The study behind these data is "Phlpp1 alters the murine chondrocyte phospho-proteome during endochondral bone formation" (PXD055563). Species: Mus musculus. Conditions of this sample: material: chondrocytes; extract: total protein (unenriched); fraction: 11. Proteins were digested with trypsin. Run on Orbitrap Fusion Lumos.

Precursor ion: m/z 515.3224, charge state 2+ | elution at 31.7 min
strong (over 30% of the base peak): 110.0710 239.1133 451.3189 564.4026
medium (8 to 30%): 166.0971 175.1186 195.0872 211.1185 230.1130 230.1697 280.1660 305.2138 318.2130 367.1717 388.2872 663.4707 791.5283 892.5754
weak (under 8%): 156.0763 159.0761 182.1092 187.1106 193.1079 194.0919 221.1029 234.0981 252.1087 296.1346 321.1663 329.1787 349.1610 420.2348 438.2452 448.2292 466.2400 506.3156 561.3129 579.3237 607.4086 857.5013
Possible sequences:
#1 HTGAVLK[TMTpro], confident
Chemical formula: C40[13C]7H81N11[15N]2O12 | Calculated monoisotopic mass: 1028.6303 Da | Error: -0.1 ppm | Bond coverage: 6 of 6 | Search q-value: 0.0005 | From protein: Dolichyl-diphosphooligosaccharide--protein glycosyltransferase subunit 1 (Rpn1, Q91YQ5) | Location: 253-259 | Taxon: Mus musculus | Observed mass: 1028.630 Da
Peak annotations: 451.3189 y1 +K[TMTpro] | 564.4026 y2 +L | 663.4707 y3 +V | 791.5283 y5 +GA | 892.5754 y6 +T | 239.1133 b2 +HT | 296.1346 b3 +G | 367.1717 b4 +A | 466.2400 b5 +V | 579.3237 b6 +L | 221.1029 b2-H2O | 349.1610 b4-H2O | 448.2292 b5-H2O | 561.3129 b6-H2O | 211.1185 a2 | 438.2452 a5 | 506.3156 precursor-H2O(2+) | 159.0761 int(TG) | 230.1130 int(TGA) | 329.1787 int(TGAV) | 110.0710 immonium H | 305.2138 tag ion